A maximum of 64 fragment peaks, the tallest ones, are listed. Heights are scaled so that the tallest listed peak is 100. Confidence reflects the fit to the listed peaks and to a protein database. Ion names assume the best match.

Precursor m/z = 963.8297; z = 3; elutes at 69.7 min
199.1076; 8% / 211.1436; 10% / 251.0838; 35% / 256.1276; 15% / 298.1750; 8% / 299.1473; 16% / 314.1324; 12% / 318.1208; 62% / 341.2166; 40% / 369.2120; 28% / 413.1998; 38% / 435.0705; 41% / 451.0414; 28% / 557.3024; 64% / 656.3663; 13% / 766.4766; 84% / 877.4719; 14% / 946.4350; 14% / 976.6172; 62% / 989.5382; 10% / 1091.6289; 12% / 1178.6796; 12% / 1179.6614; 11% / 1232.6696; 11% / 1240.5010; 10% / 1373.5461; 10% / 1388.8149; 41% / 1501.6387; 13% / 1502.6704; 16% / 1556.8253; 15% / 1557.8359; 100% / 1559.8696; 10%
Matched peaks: {"y7": 766.4766, "y9": 976.6172, "y13": 1388.8149, "int. PLSD": 413.1998, "b12": 1501.6387, "y10": 1091.6289, "y11": 1178.6796, "b10-NH3": 1240.5010, "int. PLS": 298.1750}
Suggested sequence: QLNNQHEMDFMIPLSDPLPPQVVVK - about even, 60%
Neutral mass: 2888.467 Da

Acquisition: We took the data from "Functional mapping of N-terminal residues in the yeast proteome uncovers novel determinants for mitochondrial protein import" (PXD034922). Taxon: Saccharomyces cerevisiae. The sample: strain: BY4741; material: cells; genotype: MAK3-protein A tagged; treatment: bait Mak3p (NatC); extract: IgG affinity purification of translating ribosomes (sel-TRAP). Digestion protease: trypsin. Setup: Q Exactive, HCD.